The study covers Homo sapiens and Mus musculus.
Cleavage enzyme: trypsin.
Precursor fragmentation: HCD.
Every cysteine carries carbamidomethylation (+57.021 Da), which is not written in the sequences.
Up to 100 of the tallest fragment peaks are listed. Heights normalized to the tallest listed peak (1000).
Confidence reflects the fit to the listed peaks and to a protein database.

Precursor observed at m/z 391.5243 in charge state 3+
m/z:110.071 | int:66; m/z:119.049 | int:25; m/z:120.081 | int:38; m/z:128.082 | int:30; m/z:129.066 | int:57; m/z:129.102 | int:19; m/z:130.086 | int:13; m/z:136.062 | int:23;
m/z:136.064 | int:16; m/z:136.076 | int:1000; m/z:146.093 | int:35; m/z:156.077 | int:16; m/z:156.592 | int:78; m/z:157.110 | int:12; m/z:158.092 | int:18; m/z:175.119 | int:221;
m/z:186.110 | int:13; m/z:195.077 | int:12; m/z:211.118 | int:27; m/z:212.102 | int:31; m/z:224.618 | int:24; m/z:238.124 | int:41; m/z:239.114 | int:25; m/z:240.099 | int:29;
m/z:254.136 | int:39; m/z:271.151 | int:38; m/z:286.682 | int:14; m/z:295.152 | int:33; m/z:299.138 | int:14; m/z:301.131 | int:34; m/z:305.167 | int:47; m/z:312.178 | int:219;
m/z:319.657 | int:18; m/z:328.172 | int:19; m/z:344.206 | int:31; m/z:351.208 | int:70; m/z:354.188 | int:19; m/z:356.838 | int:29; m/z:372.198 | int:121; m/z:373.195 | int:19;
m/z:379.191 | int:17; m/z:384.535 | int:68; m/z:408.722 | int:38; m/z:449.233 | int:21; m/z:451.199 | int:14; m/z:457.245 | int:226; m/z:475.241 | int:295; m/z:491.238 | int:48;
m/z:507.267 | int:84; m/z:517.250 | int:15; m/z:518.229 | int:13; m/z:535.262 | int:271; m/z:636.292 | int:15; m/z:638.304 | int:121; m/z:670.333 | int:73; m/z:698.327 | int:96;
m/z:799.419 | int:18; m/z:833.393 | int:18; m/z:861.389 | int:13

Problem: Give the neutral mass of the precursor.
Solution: 1171.551 Da [(m/z − 1.00728) × 3].

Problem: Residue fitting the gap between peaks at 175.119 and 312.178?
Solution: The gap is 137.059, which matches histidine (H), residue mass 137.059.

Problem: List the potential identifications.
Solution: NRTYYYHR (confident, 99%)

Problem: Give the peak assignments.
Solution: imm. H at 110.071, imm. Y at 136.076, y2(2+) at 156.592, y1-17 at 158.092, y1 at 175.119, y3(2+) at 238.124, b2 at 271.151, y2-17 at 295.152, YH internal at 301.131, y2 at 312.178, y4(2+) at 319.657, a3 at 344.206, b3-18 at 354.188, b3 at 372.198, y3 at 475.241, a4 at 507.267, b4-18 at 517.250, b4 at 535.262, y4 at 638.304, a5 at 670.333, b5 at 698.327, a6 at 833.393, b6 at 861.389

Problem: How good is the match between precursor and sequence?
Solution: The calculated m/z equals 391.5247; accordingly, the error equals -1.0 ppm.